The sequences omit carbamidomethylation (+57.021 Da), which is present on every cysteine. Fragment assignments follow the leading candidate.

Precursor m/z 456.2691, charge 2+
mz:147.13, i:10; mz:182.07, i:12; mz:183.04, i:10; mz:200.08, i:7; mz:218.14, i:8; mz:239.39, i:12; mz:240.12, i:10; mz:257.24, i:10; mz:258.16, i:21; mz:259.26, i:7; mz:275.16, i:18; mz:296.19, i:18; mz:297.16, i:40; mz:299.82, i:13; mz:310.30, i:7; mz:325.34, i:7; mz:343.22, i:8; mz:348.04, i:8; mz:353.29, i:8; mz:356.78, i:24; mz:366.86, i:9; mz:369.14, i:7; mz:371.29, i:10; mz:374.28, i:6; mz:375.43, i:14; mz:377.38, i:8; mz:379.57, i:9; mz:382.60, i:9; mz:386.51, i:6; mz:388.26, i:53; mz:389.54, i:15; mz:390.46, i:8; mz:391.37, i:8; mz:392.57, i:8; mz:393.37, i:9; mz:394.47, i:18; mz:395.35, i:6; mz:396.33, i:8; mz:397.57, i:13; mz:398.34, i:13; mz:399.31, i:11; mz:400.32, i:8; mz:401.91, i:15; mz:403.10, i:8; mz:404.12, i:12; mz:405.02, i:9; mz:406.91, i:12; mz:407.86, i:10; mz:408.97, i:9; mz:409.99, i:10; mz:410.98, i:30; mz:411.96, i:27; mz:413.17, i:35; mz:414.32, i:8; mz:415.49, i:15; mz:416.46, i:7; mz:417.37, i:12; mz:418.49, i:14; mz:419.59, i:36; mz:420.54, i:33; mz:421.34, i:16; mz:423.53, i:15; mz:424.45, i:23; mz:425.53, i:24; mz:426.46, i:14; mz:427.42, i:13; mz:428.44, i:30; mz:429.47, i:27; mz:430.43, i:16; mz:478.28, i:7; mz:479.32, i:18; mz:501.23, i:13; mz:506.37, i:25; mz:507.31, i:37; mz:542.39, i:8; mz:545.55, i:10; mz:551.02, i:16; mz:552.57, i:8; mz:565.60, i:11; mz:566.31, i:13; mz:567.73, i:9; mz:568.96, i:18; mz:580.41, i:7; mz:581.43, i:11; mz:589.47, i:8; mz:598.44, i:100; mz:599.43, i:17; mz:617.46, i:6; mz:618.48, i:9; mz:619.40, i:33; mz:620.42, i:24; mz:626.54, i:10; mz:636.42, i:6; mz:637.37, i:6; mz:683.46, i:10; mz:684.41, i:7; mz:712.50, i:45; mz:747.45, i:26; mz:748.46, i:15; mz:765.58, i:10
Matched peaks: 147.13: y1+, 275.16: y2+, 388.26: y3+, 598.44: y5+, 712.50: y6+, 200.08: b2+, 637.37: b6+, 258.16: y2-NH3+, 580.41: y5-H2O+, 182.07: b2-H2O+, 296.19: b3-H2O+, 297.16: b3-NH3+, 507.31: b5-NH3+, 619.40: b6-H2O+, 747.45: b7-H2O+, 599.43: y5+ iso1, 748.46: b7-H2O+ iso1
Suggested sequence: QANPILQK (confidence 99%)
Elemental formula: C40H70N12O12
Calculated monoisotopic mass: 910.5236 Da
Mass error: +0.0 ppm
Organism: Mesomycoplasma hyopneumoniae
Peptide ends: one end was not made by the enzyme
Residues the ladder does not order: Q1-A2, P4-I5

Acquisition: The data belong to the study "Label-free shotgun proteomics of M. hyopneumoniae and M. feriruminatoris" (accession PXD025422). The study's record names Mesomycoplasma hyopneumoniae 232 and Mycoplasma feriruminatoris. Whole-proteome label-free shotgun comparison of a slow-growing mycoplasma (M. hyopneumoniae) and a fast-growing one (M. feriruminatoris) to study proteome features linked to growth rate. Cells of each species were grown in their own medium, lysed with urea or SDS buffer, with two biological replicates per condition and species. The sample: strain: 232; material: cells; medium: Hayflick medium without glucose with 0.5% sodium pyruvate; time: 48 h growth. Enzymatic digestion was performed using trypsin. Spectra from LTQ Orbitrap Velos, fragmentation method CID. The fragment scans are low resolution (about ±0.5 m/z).